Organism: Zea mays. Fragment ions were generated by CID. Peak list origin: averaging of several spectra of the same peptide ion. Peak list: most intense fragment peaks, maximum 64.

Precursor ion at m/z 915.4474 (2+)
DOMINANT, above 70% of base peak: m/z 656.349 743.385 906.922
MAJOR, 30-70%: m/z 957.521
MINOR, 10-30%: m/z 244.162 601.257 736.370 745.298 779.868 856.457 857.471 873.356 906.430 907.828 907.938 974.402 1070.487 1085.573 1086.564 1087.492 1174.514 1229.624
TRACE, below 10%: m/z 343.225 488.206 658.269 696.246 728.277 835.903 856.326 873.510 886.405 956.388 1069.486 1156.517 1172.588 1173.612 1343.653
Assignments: 244.16 [y2]; 343.23 [y3]; 601.26 [b6]; 656.35 [y6]; 658.27 [b7]; 728.28 [b8-NH3]; 736.37 [y14^2+]; 743.39 [y7]; 745.30 [b8]; 779.87 [y15^2+]; 835.90 [y16-NH3^2+]; 856.33 [b9-NH3]; 856.46 [y8]; 857.47 [y8 isotope]; 873.36 [b9]; 906.43 [prec-H2O^2+]; 906.92 [prec-NH3^2+]; 956.39 [b10-H2O]; 957.52 [y9]; 974.40 [b10]; 1069.49 [b11-H2O]; 1070.49 [b11-NH3]; 1085.57 [y10]; 1086.56 [y10 isotope]; 1087.49 [b11]; 1156.52 [b12-H2O]; 1172.59 [y11]; 1174.51 [b12]; 1229.62 [y12]; 1343.65 [y13]
Putative peptide: AAESQNGSQTLSPSEVPK [very strong]
Modified residues: none